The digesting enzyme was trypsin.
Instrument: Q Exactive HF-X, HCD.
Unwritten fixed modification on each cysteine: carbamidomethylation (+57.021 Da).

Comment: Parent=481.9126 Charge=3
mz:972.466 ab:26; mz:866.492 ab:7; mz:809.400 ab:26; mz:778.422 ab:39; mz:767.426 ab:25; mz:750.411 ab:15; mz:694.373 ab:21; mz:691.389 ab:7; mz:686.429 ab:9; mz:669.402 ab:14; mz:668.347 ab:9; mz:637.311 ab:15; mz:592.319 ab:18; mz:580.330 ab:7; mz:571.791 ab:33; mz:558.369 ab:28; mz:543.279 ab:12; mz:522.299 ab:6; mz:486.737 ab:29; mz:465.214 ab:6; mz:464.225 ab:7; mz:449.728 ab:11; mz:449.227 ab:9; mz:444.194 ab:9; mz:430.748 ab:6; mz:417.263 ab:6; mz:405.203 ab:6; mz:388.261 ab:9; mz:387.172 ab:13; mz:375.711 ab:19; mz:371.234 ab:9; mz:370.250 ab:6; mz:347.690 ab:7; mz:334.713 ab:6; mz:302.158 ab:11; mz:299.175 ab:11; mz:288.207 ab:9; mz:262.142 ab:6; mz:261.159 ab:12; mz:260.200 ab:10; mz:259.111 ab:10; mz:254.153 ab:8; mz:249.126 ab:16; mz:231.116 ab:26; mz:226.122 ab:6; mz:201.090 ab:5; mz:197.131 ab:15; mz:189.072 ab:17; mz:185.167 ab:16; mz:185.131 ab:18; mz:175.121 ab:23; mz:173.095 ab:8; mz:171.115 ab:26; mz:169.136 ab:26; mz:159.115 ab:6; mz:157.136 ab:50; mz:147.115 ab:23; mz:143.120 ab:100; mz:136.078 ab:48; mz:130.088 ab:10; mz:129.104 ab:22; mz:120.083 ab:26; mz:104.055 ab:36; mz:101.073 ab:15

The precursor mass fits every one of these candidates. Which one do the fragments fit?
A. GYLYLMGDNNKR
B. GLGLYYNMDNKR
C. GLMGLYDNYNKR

Answer C: GLMGLYDNYNKR. Matched b and y ions: 2 for A, 4 for B and 14 for C.

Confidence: firm
Ions assigned:
ion	m/z
imm(M)	104.06
imm(Y)	136.08
a2	143.12
b2	171.12
y1	175.12
b3	302.16
y5++	347.69
y6++	405.20
y3	417.26
y7++	486.74
y8++	543.28
y9++	571.79
y4	580.33
y10++	637.31
y5	694.37
y6	809.40
y7	972.47